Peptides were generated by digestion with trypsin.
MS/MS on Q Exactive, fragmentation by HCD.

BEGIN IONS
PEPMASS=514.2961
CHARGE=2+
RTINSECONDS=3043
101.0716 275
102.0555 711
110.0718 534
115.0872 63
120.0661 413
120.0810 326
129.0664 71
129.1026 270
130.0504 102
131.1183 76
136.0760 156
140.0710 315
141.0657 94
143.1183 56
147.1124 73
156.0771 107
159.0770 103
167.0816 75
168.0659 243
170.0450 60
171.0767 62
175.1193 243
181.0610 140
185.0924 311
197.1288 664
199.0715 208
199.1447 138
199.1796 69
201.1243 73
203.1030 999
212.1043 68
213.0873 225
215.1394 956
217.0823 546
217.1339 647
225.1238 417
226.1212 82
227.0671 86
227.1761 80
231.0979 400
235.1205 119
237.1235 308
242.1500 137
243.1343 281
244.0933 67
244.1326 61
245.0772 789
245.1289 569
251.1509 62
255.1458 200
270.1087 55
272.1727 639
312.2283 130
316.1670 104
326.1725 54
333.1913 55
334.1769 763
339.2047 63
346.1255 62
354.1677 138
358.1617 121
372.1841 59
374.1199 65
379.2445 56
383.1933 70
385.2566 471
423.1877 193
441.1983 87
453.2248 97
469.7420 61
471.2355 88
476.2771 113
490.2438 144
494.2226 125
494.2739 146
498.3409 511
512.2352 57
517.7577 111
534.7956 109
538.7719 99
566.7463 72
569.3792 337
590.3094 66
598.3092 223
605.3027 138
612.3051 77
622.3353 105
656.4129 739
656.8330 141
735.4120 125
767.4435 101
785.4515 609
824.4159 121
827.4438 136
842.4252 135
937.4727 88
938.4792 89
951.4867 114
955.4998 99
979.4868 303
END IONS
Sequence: ELESALLPR, very strong
Modifications: none; Calculated monoisotopic mass: 1026.5710 Da; Mass error: +6.5 ppm; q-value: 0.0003; Observed mass: 1026.578 Da
Explained peaks: 175.1193 [y1]; 272.1727 [y2]; 385.2566 [y3]; 498.3409 [y4]; 569.3792 [y5]; 656.4129 [y6]; 785.4515 [y7]; 243.1343 [b2]; 255.1458 [y2-NH3]; 767.4435 [y7-H2O]; 225.1238 [b2-H2O]; 354.1677 [b3-H2O]; 441.1983 [b4-H2O]; 512.2352 [b5-H2O]; 102.0555 [a1]; 215.1394 [a2]